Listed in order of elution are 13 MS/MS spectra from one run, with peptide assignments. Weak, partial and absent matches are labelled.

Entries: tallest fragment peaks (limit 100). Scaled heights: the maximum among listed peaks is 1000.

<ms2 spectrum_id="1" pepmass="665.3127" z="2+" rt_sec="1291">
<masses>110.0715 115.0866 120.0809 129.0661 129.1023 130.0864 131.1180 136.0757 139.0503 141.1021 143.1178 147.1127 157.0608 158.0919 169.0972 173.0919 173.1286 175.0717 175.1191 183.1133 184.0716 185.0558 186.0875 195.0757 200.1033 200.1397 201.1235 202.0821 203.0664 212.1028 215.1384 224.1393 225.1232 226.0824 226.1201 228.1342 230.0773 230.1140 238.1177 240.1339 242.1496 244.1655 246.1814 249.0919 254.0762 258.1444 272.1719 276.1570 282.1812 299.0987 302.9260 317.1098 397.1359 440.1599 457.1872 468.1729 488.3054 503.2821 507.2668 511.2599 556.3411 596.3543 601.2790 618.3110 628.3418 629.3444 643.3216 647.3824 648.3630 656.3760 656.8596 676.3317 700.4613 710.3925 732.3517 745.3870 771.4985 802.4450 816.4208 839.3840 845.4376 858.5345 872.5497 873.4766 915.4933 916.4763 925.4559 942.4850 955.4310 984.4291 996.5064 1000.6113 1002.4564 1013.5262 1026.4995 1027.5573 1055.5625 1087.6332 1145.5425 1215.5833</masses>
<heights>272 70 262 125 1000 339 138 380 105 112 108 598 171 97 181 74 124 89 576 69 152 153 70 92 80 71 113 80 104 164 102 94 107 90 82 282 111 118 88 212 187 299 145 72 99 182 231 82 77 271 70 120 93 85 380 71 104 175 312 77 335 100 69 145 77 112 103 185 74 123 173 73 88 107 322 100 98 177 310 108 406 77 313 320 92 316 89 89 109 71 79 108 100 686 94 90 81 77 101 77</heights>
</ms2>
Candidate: NSN(deam)PALNDNLEK (high); else N(deam)SNPALNDNLEK (very low)
Positional isomers that this scan does not fully resolve.
Peak assignments (first sequence):
m/z 129.1023: y1-H2O
m/z 130.0864: y1-NH3
m/z 147.1127: y1
m/z 184.0716: b2-H2O
m/z 185.0558: b2-NH3
m/z 202.0821: b2
m/z 258.1444: y2-H2O
m/z 276.1570: y2
m/z 282.1812: internal PAL
m/z 299.0987: b3-H2O
m/z 317.1098: b3
m/z 397.1359: b4-NH3
m/z 468.1729: b5-NH3
m/z 503.2821: y4
m/z 507.2668: y9(2+)
m/z 601.2790: y5-NH3
m/z 618.3110: y5
m/z 732.3517: y6
m/z 845.4376: y7
m/z 916.4763: y8
m/z 996.5064: y9-NH3
m/z 1013.5262: y9
m/z 1215.5833: y11

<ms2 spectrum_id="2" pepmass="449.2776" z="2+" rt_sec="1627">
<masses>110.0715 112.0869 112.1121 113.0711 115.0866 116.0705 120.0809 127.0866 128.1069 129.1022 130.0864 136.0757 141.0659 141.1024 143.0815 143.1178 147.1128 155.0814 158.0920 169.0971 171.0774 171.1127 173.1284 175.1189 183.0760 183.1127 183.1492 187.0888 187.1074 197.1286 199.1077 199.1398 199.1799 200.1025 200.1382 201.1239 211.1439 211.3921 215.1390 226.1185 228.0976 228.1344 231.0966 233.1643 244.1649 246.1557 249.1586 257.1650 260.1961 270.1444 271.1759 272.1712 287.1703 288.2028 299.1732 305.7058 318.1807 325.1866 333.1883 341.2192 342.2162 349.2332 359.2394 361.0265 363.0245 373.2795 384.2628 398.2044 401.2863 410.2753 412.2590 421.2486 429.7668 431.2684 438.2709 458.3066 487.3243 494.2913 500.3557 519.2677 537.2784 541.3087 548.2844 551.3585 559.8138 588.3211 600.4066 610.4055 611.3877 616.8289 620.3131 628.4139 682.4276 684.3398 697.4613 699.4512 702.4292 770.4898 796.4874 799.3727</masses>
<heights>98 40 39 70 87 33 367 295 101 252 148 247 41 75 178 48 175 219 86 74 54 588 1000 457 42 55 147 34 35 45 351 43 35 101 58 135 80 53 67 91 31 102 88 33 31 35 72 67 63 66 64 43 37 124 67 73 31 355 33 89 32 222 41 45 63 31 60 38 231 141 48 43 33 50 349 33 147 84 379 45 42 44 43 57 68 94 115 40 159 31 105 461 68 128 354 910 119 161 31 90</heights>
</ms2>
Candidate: (+26)-TAAQVLIR (high)
Peak assignments:
m/z 112.0869: Imm-R-NH3
m/z 158.0920: y1-NH3
m/z 171.1127: a2
m/z 175.1189: y1
m/z 199.1077: b2
m/z 270.1444: b3
m/z 271.1759: y2-NH3
m/z 288.2028: y2
m/z 299.1732: internal AQV
m/z 341.2192: internal QVL
m/z 384.2628: y3-NH3
m/z 398.2044: b4
m/z 401.2863: y3
m/z 500.3557: y4
m/z 611.3877: y5-NH3
m/z 628.4139: y5
m/z 682.4276: y6-NH3
m/z 699.4512: y6
m/z 770.4898: y7

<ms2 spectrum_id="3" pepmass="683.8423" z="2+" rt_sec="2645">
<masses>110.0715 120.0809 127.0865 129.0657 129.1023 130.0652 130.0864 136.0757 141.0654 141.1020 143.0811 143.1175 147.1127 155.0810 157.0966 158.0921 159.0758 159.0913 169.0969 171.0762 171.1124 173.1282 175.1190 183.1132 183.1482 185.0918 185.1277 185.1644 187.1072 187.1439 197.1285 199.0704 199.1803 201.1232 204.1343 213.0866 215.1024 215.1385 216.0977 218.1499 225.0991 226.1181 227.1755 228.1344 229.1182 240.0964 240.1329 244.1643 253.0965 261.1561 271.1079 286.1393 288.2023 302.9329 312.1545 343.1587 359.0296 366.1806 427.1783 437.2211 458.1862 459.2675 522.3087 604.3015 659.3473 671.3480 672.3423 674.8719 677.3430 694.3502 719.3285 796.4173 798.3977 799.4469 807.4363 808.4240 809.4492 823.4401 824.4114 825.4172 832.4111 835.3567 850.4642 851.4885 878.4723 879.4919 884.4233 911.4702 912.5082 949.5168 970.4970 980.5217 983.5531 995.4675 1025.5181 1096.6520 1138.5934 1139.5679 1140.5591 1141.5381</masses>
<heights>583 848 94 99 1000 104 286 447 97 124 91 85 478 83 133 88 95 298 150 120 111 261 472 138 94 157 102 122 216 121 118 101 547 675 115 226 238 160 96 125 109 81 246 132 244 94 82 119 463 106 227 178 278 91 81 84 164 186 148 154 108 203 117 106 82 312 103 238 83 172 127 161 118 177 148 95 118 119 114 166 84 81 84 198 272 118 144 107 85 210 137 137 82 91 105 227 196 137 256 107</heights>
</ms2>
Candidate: SGSWAAIYQDIR (high)
Peak assignments:
m/z 136.0757: Imm-Y
m/z 158.0921: y1-NH3
m/z 159.0913: Imm-W
m/z 175.1190: y1
m/z 288.2023: y2
m/z 694.3502: y5
m/z 807.4363: y6
m/z 878.4723: y7
m/z 949.5168: y8

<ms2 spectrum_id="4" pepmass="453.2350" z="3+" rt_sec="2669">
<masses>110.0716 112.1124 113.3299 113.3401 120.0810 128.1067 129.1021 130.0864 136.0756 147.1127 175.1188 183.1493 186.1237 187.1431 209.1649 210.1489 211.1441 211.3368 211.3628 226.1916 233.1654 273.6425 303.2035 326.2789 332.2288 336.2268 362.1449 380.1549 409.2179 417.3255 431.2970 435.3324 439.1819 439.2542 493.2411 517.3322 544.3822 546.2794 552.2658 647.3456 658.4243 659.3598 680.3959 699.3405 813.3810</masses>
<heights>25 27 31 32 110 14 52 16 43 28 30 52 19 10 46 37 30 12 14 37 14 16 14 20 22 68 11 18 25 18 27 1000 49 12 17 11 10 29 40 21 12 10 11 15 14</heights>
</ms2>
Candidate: (+26)-LALDMEIHAYR (low)
Peak assignments:
m/z 110.0716: Imm-H
m/z 112.1124: a1
m/z 136.0756: Imm-Y
m/z 175.1188: y1
m/z 183.1493: a2
m/z 211.1441: b2
m/z 273.6425: y4(2+)
m/z 409.2179: y3
m/z 439.2542: b4
m/z 546.2794: y4
m/z 659.3598: y5
m/z 699.3405: b6

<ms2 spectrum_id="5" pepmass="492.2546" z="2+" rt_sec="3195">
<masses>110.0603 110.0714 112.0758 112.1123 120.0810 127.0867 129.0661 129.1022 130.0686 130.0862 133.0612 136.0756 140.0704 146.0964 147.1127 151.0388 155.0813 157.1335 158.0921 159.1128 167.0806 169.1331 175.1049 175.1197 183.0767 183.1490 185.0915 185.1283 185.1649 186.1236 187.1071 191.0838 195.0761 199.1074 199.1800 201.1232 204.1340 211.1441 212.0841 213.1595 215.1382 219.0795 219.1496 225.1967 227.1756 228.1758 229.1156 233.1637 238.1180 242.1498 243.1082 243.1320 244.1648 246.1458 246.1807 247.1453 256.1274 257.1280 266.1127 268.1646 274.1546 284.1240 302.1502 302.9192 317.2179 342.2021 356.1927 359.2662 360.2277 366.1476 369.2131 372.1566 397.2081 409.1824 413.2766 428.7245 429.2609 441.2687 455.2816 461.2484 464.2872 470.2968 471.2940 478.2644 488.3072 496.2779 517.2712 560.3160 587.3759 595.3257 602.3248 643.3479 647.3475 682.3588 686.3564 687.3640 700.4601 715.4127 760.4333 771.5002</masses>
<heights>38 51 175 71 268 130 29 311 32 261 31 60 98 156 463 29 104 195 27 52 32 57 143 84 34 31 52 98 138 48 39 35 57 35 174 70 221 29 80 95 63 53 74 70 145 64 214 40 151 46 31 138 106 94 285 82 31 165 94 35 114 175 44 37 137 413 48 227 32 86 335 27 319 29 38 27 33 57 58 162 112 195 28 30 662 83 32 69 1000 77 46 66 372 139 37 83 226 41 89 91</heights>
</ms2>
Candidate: (+26)-QFSMFLGK (high)
Peak assignments:
m/z 120.0810: Imm-F
m/z 127.0867: a1
m/z 129.1022: y1-H2O
m/z 130.0862: y1-NH3
m/z 147.1127: y1
m/z 155.0813: b1
m/z 186.1236: y2-H2O
m/z 187.1071: y2-NH3
m/z 204.1340: y2
m/z 274.1546: a2
m/z 302.1502: b2
m/z 317.2179: y3
m/z 372.1566: b3-NH3
m/z 464.2872: y4
m/z 595.3257: y5
m/z 682.3588: y6

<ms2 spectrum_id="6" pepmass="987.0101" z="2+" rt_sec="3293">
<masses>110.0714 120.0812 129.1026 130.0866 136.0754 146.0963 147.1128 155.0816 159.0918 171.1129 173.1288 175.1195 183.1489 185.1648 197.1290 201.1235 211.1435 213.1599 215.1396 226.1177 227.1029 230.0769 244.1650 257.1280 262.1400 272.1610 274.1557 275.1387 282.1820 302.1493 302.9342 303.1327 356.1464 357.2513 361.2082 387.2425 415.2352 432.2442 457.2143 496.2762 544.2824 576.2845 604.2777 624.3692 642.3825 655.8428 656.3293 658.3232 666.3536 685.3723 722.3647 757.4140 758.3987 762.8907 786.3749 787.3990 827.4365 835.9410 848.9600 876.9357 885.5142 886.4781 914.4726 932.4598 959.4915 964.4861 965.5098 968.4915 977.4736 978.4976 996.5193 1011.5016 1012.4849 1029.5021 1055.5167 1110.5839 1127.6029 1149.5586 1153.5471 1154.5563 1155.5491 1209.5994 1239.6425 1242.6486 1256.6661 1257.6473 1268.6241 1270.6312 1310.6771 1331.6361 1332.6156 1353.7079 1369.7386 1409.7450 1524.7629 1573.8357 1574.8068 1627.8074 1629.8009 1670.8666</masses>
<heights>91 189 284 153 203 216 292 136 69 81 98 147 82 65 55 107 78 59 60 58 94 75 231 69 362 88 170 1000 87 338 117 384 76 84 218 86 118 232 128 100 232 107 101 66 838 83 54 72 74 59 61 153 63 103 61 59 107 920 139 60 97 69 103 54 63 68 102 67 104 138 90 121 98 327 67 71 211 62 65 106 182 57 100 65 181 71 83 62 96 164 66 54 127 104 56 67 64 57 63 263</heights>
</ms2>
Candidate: (+26)-EFPGFLENQKDPLAVDK (high)
Peak assignments:
m/z 120.0812: Imm-F
m/z 129.1026: y1-H2O
m/z 130.0866: y1-NH3
m/z 147.1128: y1
m/z 155.0816: internal PG
m/z 171.1129: internal AV
m/z 183.1489: internal PL-CO
m/z 211.1435: internal PL
m/z 262.1400: y2
m/z 275.1387: a2
m/z 282.1820: internal PLA
m/z 302.1493: internal FPG
m/z 303.1327: b2
m/z 361.2082: y3
m/z 415.2352: internal PGFL
m/z 432.2442: y4
m/z 457.2143: b4
m/z 496.2762: internal PLAVD
m/z 576.2845: a5
m/z 604.2777: b5
m/z 624.3692: y6-H2O
m/z 642.3825: y6
m/z 658.3232: internal PGFLEN
m/z 685.3723: y12(2+)
m/z 757.4140: y7
m/z 787.3990: y14(2+)
m/z 827.4365: y15-NH3(2+)
m/z 835.9410: y15(2+)
m/z 885.5142: y8
m/z 978.4976: precursor-NH3(2+)
m/z 996.5193: y9-NH3
m/z 1110.5839: y10-NH3
m/z 1127.6029: y10
m/z 1239.6425: y11-NH3
m/z 1256.6661: y11
m/z 1331.6361: b11
m/z 1369.7386: y12
m/z 1524.7629: b13-NH3
m/z 1573.8357: y14
m/z 1670.8666: y15

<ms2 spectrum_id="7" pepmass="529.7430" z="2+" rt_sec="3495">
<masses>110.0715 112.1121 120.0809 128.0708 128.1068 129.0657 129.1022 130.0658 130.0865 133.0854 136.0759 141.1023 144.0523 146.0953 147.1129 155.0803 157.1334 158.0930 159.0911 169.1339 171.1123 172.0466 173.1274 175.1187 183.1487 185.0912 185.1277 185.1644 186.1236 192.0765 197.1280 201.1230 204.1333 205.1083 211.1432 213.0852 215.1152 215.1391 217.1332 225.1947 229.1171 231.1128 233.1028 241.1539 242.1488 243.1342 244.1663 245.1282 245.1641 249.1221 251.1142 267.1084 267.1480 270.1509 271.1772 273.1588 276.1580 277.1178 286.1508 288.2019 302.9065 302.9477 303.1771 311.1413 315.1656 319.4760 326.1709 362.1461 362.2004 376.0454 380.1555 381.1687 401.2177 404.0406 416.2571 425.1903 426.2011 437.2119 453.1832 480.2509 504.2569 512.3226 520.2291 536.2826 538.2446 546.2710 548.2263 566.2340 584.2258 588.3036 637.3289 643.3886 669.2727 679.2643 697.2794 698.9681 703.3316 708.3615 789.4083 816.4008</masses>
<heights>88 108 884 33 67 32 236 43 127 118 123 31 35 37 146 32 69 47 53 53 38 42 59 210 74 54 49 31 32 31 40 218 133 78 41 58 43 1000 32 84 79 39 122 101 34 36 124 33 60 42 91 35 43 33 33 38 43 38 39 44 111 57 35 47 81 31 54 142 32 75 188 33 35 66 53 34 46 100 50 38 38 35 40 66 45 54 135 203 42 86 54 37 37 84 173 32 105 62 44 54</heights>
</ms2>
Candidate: (ac)-AHEWMFPV (high)
Peak assignments:
m/z 110.0715: Imm-H
m/z 120.0809: Imm-F
m/z 159.0911: Imm-W
m/z 197.1280: y2-H2O
m/z 215.1391: y2
m/z 233.1028: b2-H2O
m/z 251.1142: b2
m/z 362.1461: b3-H2O
m/z 380.1555: b3
m/z 548.2263: b4-H2O
m/z 566.2340: b4
m/z 584.2258: internal HEWM
m/z 679.2643: b5-H2O
m/z 697.2794: b5

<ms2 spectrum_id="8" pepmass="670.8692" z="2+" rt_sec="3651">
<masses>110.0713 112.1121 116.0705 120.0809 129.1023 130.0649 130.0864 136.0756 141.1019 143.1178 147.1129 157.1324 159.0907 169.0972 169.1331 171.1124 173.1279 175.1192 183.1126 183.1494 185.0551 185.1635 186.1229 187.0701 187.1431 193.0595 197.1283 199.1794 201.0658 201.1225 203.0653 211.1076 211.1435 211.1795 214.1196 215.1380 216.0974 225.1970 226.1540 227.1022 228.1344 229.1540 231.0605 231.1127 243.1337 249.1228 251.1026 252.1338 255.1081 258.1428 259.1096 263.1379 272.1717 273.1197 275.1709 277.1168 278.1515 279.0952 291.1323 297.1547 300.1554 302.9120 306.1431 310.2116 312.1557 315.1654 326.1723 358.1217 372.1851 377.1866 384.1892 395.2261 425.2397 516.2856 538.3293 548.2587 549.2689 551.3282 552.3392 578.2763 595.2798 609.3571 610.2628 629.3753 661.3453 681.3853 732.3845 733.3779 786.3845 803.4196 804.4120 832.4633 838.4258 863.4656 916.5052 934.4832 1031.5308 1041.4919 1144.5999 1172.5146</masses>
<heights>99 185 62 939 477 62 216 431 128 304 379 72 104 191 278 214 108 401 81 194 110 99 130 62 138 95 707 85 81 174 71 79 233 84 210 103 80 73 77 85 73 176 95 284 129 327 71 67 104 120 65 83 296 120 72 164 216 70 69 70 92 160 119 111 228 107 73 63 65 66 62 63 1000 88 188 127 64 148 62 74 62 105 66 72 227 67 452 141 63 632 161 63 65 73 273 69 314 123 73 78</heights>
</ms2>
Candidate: (+26)-IGLDLAALNMQR (high)
Peak assignments:
m/z 112.1121: a1
m/z 169.1331: a2
m/z 175.1192: y1
m/z 197.1283: b2
m/z 300.1554: internal DLA
m/z 310.2116: b3
m/z 425.2397: b4
m/z 538.3293: b5
m/z 548.2587: y4
m/z 609.3571: b6
m/z 661.3453: y5
m/z 732.3845: y6
m/z 786.3845: y7-NH3
m/z 803.4196: y7
m/z 916.5052: y8
m/z 1031.5308: y9

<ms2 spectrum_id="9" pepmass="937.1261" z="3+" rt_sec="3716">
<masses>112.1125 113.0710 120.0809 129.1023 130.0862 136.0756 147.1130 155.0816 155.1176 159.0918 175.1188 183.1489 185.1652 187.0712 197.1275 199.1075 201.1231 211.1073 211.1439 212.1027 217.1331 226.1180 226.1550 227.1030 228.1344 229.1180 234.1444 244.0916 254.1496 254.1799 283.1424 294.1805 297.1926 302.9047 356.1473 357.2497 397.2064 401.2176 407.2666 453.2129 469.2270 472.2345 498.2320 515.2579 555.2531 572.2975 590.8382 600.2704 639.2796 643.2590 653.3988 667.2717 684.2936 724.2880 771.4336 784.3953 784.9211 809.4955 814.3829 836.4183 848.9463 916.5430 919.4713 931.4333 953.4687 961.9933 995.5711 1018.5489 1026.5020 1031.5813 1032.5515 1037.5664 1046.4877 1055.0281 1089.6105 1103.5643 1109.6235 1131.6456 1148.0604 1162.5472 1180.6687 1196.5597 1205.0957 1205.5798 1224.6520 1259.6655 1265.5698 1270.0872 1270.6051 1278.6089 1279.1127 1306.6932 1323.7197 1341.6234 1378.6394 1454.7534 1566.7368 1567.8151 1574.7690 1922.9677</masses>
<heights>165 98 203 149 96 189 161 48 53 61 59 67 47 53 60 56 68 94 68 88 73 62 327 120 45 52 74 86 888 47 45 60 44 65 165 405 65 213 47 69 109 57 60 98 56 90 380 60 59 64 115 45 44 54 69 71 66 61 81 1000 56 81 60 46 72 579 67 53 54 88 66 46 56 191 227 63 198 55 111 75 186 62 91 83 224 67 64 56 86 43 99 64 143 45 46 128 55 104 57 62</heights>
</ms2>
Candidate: (+26)-LNFNGEGEPEELMVDNWRPAQPLK (moderate)
Peak assignments:
m/z 112.1125: a1
m/z 120.0809: Imm-F
m/z 129.1023: y1-H2O
m/z 130.0862: y1-NH3
m/z 147.1130: y1
m/z 159.0918: Imm-W
m/z 183.1489: internal PL-CO
m/z 187.0712: internal GE
m/z 199.1075: internal EP-CO
m/z 211.1439: internal PL
m/z 226.1180: internal QP
m/z 226.1550: a2
m/z 227.1030: internal EP
m/z 244.0916: internal GEG
m/z 254.1496: b2
m/z 356.1473: internal EPE
m/z 357.2497: y3
m/z 401.2176: b3
m/z 469.2270: internal PEEL
m/z 498.2320: b4-NH3
m/z 515.2579: b4
m/z 555.2531: b5-NH3
m/z 600.2704: internal PEELM
m/z 653.3988: y6
m/z 684.2936: b6-NH3
m/z 809.4955: y7
m/z 848.9463: y14(2+)
m/z 953.4687: y16-NH3(2+)
m/z 961.9933: y16(2+)
m/z 995.5711: y8
m/z 1026.5020: y17(2+)
m/z 1055.0281: y18(2+)
m/z 1109.6235: y9
m/z 1148.0604: y20(2+)
m/z 1196.5597: y21-NH3(2+)
m/z 1205.0957: y21(2+)
m/z 1224.6520: y10
m/z 1270.0872: y22-NH3(2+)
m/z 1278.6089: y22(2+)
m/z 1279.1127: y22(2+) isotope
m/z 1306.6932: y11-NH3
m/z 1323.7197: y11
m/z 1454.7534: y12
m/z 1922.9677: y16

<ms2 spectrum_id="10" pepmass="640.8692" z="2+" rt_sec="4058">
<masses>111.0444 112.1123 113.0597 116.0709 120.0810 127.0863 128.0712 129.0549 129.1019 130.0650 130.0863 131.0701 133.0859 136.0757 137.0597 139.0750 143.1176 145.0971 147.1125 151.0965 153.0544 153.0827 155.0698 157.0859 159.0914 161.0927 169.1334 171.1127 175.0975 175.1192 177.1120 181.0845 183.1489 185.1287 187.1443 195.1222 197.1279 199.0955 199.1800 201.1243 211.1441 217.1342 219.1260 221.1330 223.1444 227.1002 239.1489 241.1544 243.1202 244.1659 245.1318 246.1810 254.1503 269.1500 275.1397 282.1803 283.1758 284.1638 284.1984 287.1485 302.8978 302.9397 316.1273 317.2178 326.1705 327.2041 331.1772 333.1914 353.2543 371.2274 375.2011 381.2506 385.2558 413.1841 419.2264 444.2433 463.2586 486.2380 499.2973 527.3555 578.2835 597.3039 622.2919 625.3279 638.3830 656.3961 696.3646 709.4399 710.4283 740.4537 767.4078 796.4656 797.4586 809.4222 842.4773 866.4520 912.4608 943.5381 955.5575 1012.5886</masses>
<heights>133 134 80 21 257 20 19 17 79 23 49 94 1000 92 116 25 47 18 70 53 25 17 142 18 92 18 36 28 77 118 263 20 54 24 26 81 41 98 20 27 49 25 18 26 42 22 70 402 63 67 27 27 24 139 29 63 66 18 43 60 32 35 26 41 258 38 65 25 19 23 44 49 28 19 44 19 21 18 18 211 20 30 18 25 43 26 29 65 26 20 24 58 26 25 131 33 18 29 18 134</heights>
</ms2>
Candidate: (+26)-ELGIWEPLAVK (high)
Peak assignments:
m/z 128.0712: a1
m/z 129.1019: y1-H2O
m/z 130.0863: y1-NH3
m/z 147.1125: y1
m/z 159.0914: Imm-W
m/z 241.1544: a2
m/z 246.1810: y2
m/z 269.1500: b2
m/z 282.1803: internal PLA
m/z 284.1984: internal LGI
m/z 317.2178: y3
m/z 326.1705: b3
m/z 381.2506: internal PLAV
m/z 413.1841: internal WEP
m/z 527.3555: y5
m/z 625.3279: b5
m/z 638.3830: y6-H2O
m/z 656.3961: y6
m/z 842.4773: y7
m/z 955.5575: y8
m/z 1012.5886: y9

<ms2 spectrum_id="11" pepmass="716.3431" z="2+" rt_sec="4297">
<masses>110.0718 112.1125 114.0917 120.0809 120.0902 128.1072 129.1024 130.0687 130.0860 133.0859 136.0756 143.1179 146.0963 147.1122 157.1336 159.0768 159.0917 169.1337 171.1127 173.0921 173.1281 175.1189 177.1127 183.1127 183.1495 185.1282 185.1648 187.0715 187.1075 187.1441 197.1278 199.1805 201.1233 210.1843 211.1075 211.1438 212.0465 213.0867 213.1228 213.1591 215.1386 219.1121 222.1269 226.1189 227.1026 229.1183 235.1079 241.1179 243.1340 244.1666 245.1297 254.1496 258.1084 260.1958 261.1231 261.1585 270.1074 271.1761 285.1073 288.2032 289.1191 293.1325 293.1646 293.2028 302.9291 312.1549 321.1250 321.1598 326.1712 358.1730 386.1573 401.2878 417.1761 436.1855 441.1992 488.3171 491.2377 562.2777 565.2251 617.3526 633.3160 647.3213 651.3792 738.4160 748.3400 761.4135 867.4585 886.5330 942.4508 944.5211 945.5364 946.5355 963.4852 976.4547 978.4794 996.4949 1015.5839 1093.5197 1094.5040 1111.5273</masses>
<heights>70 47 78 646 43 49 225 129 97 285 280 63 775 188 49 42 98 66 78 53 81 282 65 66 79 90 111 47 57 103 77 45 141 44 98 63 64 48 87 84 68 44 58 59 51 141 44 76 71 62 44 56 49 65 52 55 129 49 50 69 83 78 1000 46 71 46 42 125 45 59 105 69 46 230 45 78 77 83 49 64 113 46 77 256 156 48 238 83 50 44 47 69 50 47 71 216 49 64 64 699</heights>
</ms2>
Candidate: (+26)-FFDEESYSLLR (moderate)
Peak assignments:
m/z 120.0809: Imm-F
m/z 136.0756: Imm-Y
m/z 146.0963: a1
m/z 173.1281: internal SL-CO
m/z 175.1189: y1
m/z 183.1127: internal SL-H2O
m/z 201.1233: internal SL
m/z 271.1761: y2-NH3
m/z 288.2032: y2
m/z 293.1646: a2
m/z 321.1598: b2
m/z 401.2878: y3
m/z 436.1855: b3
m/z 488.3171: y4
m/z 565.2251: b4
m/z 651.3792: y5
m/z 738.4160: y6
m/z 867.4585: y7
m/z 978.4794: y8-H2O
m/z 996.4949: y8
m/z 1093.5197: y9-H2O
m/z 1094.5040: y9-NH3
m/z 1111.5273: y9

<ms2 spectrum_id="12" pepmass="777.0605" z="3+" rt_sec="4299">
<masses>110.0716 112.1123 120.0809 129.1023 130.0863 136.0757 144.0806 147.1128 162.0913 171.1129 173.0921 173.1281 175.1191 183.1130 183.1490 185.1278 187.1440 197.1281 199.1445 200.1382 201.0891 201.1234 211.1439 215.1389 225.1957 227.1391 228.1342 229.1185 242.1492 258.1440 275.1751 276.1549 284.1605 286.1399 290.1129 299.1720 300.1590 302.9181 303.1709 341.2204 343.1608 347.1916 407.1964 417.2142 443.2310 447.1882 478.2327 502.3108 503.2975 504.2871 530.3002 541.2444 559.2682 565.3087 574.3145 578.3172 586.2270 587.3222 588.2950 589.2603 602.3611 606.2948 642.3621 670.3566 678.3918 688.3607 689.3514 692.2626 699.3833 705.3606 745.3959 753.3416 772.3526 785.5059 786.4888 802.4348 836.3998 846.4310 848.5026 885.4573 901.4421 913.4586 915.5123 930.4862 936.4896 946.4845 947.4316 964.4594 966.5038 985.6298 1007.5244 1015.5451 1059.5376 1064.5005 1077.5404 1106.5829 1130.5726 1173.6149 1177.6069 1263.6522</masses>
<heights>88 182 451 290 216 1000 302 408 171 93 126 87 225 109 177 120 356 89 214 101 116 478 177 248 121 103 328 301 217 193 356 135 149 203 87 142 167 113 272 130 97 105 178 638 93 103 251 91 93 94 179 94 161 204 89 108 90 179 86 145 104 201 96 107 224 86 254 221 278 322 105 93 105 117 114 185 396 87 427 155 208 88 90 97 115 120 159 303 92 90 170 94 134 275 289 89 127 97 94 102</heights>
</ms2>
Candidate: (+26)-IYNLGTGTGYSVLQMVQAMEK (high)
Peak assignments:
m/z 112.1123: a1
m/z 129.1023: y1-H2O
m/z 130.0863: y1-NH3
m/z 136.0757: Imm-Y
m/z 147.1128: y1
m/z 258.1440: y2-H2O
m/z 275.1751: a2
m/z 276.1549: y2
m/z 299.1720: internal VQA
m/z 303.1709: b2
m/z 341.2204: internal VLQ
m/z 407.1964: y3
m/z 417.2142: b3
m/z 478.2327: y4
m/z 530.3002: b4
m/z 587.3222: b5
m/z 589.2603: y5-NH3
m/z 606.2948: y5
m/z 670.3566: b6-H2O
m/z 688.3607: b6
m/z 705.3606: y6
m/z 745.3959: b7
m/z 836.3998: y7
m/z 846.4310: b8
m/z 885.4573: b9-H2O
m/z 947.4316: y8-NH3
m/z 964.4594: y8
m/z 1059.5376: y9-H2O
m/z 1077.5404: y9
m/z 1263.6522: y11

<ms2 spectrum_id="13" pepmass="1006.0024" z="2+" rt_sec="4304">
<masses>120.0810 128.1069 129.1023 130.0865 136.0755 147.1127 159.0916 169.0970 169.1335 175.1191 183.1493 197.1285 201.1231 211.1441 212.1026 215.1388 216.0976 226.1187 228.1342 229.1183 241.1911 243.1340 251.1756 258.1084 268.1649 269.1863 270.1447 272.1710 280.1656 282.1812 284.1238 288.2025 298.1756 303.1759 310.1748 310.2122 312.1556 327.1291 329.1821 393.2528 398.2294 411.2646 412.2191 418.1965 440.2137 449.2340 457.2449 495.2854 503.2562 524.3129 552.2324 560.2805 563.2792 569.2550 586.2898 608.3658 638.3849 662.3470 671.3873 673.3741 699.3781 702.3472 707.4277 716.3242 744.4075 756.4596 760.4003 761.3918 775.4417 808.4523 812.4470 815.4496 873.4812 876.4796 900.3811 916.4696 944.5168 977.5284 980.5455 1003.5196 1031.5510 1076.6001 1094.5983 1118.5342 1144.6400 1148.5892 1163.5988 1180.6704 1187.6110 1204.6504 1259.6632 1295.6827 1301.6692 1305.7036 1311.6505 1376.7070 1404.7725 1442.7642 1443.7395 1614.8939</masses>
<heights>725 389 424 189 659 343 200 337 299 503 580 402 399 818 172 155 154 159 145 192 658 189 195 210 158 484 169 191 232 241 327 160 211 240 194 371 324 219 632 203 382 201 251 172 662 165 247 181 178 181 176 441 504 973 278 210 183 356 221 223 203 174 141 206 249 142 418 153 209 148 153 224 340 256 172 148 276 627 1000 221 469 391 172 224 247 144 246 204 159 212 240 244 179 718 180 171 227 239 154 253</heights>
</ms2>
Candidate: (+26)-IGDQEFDSLPALLEFYK (high)
Peak assignments:
m/z 120.0810: Imm-F
m/z 129.1023: y1-H2O
m/z 130.0865: y1-NH3
m/z 136.0755: Imm-Y
m/z 147.1127: y1
m/z 169.1335: a2
m/z 197.1285: b2
m/z 280.1656: internal SLP-H2O
m/z 282.1812: internal LPA
m/z 298.1756: internal SLP
m/z 310.1748: y2
m/z 312.1556: b3
m/z 412.2191: a4
m/z 440.2137: b4
m/z 457.2449: y3
m/z 552.2324: b5-NH3
m/z 569.2550: b5
m/z 586.2898: y4
m/z 699.3781: y5
m/z 716.3242: b6
m/z 812.4470: y6
m/z 900.3811: b8-H2O
m/z 980.5455: y8
m/z 1076.6001: y9-NH3
m/z 1180.6704: y10
m/z 1295.6827: y11
m/z 1442.7642: y12

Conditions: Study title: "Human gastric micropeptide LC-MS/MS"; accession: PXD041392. Organism of origin: Homo sapiens. Sample details: extract: 3-10 kDa ultrafiltration fraction. Peptides were generated by digestion with trypsin. For these measurements the instrument was Orbitrap Fusion Lumos and fragmentation was done by HCD.